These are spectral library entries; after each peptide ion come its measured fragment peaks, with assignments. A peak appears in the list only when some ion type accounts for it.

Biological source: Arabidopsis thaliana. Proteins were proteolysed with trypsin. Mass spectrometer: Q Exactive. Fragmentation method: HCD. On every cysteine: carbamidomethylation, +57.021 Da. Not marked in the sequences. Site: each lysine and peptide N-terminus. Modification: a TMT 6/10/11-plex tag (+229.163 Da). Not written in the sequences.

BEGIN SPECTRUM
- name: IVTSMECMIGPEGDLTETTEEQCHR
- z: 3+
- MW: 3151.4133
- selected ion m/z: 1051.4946
[110.0731, 186] <Imm-H>
[133.0453, 737] <Imm-C(cam)>
[175.1220, 821] <y1>
[230.1735, 514] <tag ion>
[284.1291, 459] <int. GPE>
[312.1840, 246] <y2>
[315.2636, 174] <a1>
[343.2589, 559] <b1>
[399.1591, 613] <int. PEGD>
[442.3298, 560] <b2>
[472.2178, 206] <y3>
[543.3793, 434] <b3>
[600.2764, 325] <y4>
[612.4074, 258] <b4-H2O>
[630.4130, 918] <b4>
[729.3273, 267] <y5>
[761.4531, 659] <b5>
[858.3665, 170] <y6>
[890.5040, 1000] <b6>
[1060.4705, 310] <y8>
[1181.5765, 284] <b8>
[1189.5170, 258] <y9>
[1290.5618, 265] <y10>
END SPECTRUM
Conf.: very strong, 99%

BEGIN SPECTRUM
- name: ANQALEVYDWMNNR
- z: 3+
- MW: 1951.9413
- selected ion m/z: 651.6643
[112.0888, 73] <Imm-R-NH3>
[136.0772, 733] <Imm-Y>
[158.0948, 69] <y1-NH3>
[159.0937, 416] <Imm-W>
[175.1213, 318] <y1>
[230.1732, 458] <tag ion>
[243.1366, 126] <int. LE>
[274.1230, 65] <int. DW-CO>
[289.1654, 77] <y2>
[301.2117, 118] <b1>
[302.1186, 78] <int. DW>
[386.1830, 95] <y3-NH3>
[403.2102, 153] <y3>
[415.2546, 206] <b2>
[416.2648, 54] <b2 isotope>
[515.3224, 168] <a3>
[534.2522, 207] <y4>
[543.3159, 845] <b3>
[586.3622, 200] <a4>
[614.3541, 1000] <b4>
[703.3040, 61] <y5-NH3>
[720.3330, 570] <y5>
[727.4449, 336] <b5>
[828.4945, 71] <a6>
[835.3610, 250] <y6>
[856.4826, 519] <b6>
[998.4276, 224] <y7>
[1097.5020, 63] <y8>
END SPECTRUM
Conf.: very strong, 99%

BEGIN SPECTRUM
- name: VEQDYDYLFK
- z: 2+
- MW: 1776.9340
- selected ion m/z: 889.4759
[120.0806, 78] <Imm-F>
[136.0759, 108] <Imm-Y>
[230.1686, 1000] <tag ion>
[301.2424, 243] <a1>
[329.2375, 203] <b1>
[376.2721, 342] <y1>
[458.2795, 211] <b2>
[523.3417, 210] <y2>
[586.3329, 106] <b3>
[636.4252, 90] <y3>
[701.3668, 240] <b4>
[799.4907, 213] <y4>
[914.5123, 71] <y5>
[979.4577, 293] <b6>
[1142.5283, 86] <b7>
END SPECTRUM
Conf.: strong, 90%